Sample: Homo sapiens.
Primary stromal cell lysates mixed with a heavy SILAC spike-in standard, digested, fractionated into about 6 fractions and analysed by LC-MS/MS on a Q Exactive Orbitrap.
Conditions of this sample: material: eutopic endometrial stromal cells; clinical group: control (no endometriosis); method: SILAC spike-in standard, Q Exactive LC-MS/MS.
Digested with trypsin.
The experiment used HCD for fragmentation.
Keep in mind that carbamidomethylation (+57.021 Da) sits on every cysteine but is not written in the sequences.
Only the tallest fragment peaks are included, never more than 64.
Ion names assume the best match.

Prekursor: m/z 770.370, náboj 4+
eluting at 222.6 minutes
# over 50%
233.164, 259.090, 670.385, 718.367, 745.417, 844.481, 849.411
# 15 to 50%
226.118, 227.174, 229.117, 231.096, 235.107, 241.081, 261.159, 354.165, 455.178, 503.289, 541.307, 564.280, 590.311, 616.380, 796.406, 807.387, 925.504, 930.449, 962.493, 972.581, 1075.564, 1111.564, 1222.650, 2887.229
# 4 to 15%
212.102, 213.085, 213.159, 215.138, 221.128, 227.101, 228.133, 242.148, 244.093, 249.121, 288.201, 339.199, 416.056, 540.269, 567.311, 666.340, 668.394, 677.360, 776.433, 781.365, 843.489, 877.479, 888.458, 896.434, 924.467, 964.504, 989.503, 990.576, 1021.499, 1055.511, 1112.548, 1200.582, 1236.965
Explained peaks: 503.289 [y5], 590.311 [y6], 718.367 [y8], 849.411 [y9], 962.493 [y10], 1075.564 [y11], 1222.650 [y12], 888.458 [y17++], 1021.499 [y19++], 259.090 [b2], 241.081 [b2-H2O], 354.165 [b3-H2O], 231.096 [a2], 244.093 [int(GDA)]
Possible identities:
1. EELFQGDAFHQ[Deamidated]SDTHIFIIMGASGDLAK	40%
2. EELFQGDAFHQSDTHIFIIMGASGDLAK via the M+1 peak	35%
3. EELFQ[Deamidated]GDAFHQSDTHIFIIMGASGDLAK	15%
Organism: Homo sapiens
Precursor neutral mass: 3077.451 Da